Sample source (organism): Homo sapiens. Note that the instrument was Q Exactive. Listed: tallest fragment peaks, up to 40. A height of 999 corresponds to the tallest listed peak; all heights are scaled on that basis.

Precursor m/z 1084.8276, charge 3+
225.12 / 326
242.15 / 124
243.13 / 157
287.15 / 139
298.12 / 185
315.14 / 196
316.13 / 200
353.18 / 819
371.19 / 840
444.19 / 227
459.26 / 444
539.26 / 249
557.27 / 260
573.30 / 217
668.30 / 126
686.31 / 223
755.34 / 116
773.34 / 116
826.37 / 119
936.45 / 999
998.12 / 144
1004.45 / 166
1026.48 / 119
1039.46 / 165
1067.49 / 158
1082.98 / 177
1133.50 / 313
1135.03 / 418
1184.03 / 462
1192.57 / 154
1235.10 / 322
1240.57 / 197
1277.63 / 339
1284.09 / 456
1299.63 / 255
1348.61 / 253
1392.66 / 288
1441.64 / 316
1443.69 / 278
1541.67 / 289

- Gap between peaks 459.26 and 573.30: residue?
  The interval measures 114.04 and matches asparagine (N), residue mass 114.04.

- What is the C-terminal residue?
  Lysine, symbol K.

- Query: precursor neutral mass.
  3251.461 Da, calculated as (m/z − 1.00728) × 3.

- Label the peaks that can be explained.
  936.45	y9
371.19	b3
353.18	b3-H2O
1184.03	y23²⁺
1284.09	y25²⁺
459.26	y5
1135.03	y23-H3PO4²⁺
1277.63	y12
225.12	b2-H2O
1235.10	y25-H3PO4²⁺
1441.64	y27²⁺
1133.50	y22²⁺
1541.67	y14
1392.66	y27-H3PO4²⁺
557.27	b4
1299.63	b12-H2O
1348.61	y26²⁺
539.26	b4-H2O
444.19	int. QWE
686.31	b5
573.30	y6
316.13	int. WE
1240.57	y24²⁺
315.14	int. QW
298.12	int. WE-H2O
1082.98	y21²⁺
1039.46	y20²⁺
1067.49	y10
243.13	b2
287.15	y6²⁺
668.30	b5-H2O
242.15	int. IQ
755.34	b6-H2O
773.34	b6

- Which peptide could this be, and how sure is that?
  EIQWESLTTSAAEGAHPS[+79.9663]PLMPHENPASGK (confidence 0.99)

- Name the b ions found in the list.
  b2, b3, b4, b5 and b6.

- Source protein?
  G-protein coupled receptor 143 (GPR143, P51810), residues 326 to 355.

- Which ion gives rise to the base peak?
  m/z 936.45 represents y9, namely the last 9 residues (PHENPASGK), charge 1+.